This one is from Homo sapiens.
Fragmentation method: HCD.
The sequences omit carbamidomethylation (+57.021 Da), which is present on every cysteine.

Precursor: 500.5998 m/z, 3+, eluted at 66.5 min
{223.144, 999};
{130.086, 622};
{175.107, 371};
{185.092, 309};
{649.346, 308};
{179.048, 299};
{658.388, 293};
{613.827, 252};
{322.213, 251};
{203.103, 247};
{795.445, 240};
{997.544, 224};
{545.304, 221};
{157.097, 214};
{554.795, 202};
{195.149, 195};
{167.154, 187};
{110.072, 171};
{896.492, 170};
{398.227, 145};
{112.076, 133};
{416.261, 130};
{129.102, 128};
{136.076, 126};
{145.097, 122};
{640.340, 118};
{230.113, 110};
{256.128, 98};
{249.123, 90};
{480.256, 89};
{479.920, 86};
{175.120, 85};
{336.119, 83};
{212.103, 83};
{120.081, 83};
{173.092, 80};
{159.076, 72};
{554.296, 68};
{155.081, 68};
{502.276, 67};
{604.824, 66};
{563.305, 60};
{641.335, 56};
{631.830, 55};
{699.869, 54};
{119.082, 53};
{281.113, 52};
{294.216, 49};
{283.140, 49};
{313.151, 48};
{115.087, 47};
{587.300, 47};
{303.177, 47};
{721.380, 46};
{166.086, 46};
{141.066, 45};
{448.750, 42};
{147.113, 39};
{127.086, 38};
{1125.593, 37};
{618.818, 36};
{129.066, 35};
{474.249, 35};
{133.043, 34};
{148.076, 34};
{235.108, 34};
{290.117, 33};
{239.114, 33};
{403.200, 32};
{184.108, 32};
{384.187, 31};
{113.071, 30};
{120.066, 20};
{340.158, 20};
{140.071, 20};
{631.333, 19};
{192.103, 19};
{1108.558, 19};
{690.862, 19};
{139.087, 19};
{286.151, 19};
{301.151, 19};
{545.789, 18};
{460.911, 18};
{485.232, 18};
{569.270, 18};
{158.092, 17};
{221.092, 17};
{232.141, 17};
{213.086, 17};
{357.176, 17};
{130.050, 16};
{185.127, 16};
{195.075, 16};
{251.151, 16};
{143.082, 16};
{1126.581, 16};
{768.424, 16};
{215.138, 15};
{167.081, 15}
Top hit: TTATQTTHLELQR
ID confidence: confident, 99%
Alternative assignments: -
Mods: none; Formula: C62H106N20O23; Matched intensity: 48%; Bonds covered: 12 of 12; Protein match: Platelet glycoprotein Ib alpha chain (GP1BA, P07359); Location: 572-584; Observed mass: 1498.778 Da
Peak identities: 175.107 = a2; 185.092 = b2-18; 649.346 = y11^2; 658.388 = y5; 613.827 = y10^2; 203.103 = b2; 795.445 = y6; 997.544 = y8; 545.304 = y4; 554.795 = y9-17^2; 110.072 = H immonium; 896.492 = y7; 398.227 = y6^2; 416.261 = y3; 145.097 = TA-28 internal; 640.340 = y11-18^2; 230.113 = TQ internal; 256.128 = b3-18; 175.120 = y1; 212.103 = TQ-18 internal; 173.092 = TA internal; 554.296 = y9-18^2; 155.081 = TA-18 internal; 604.824 = y10-18^2; 563.305 = y9^2; 699.869 = y12^2; 283.140 = ATQ-18 internal; 303.177 = y2; 448.750 = y7^2; 1125.593 = y9; 239.114 = TH internal; 690.862 = y12-18^2; 286.151 = y2-17; 301.151 = ATQ internal; 485.232 = b5-18; 158.092 = y1-17; 357.176 = b4-18; 251.151 = HL internal